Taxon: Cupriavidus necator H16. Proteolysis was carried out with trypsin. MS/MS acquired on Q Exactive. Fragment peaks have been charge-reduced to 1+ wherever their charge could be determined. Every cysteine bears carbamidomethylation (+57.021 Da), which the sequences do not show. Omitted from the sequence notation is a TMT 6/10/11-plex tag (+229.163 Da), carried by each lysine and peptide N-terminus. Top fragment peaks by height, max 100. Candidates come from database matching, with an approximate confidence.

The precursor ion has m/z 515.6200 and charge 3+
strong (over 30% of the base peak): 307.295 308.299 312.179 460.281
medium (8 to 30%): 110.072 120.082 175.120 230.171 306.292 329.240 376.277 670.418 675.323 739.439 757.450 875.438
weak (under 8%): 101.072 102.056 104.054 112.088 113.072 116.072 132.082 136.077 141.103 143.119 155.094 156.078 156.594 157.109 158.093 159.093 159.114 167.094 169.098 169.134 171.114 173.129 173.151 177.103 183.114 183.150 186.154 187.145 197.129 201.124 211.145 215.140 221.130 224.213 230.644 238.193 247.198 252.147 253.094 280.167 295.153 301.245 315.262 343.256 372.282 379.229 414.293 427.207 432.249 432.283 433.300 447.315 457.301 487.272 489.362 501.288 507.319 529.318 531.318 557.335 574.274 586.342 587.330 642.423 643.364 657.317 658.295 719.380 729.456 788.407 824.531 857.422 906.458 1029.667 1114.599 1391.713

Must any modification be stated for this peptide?
No, none to report.

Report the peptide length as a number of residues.
Peptide length = 11 residues.

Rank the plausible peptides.
VMPLSLTFDHR (confident)

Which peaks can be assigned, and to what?
104.05 M immonium, 110.07 H immonium, 112.09 R-NH3 immonium, 120.08 F immonium, 156.59 y2++, 157.11 y1-H2O, 158.09 y1-NH3, 173.13 int. LS-CO, 175.12 y1, 183.11 int. LS-H2O, 183.15 int. PL-CO, 187.15 int. LT-CO, 197.13 int. LT-H2O, 201.12 int. LS, 211.15 int. PL, 215.14 int. LT, 230.17 intact tag, 253.09 int. DH, 295.15 y2-NH3, 301.25 a1, 312.18 y2, 329.24 b1, 427.21 y3, 432.28 a2, 460.28 b2, 557.34 b3, 574.27 y4, 642.42 a4, 657.32 y5-H2O, 658.30 y5-NH3, 670.42 b4, 675.32 y5, 729.46 a5, 739.44 b5-H2O, 757.45 b5, 788.41 y6, 857.42 y7-H2O, 875.44 y7

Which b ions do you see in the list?
b1, b2, b3, b4 and b5.

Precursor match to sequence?
We calculate m/z 515.6201, so the error is -0.1 ppm.

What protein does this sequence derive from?
Dihydrolipoamide acetyltransferase component of pyruvate dehydrogenase complex (bkdB, Q0JZ07), residues 340 to 350.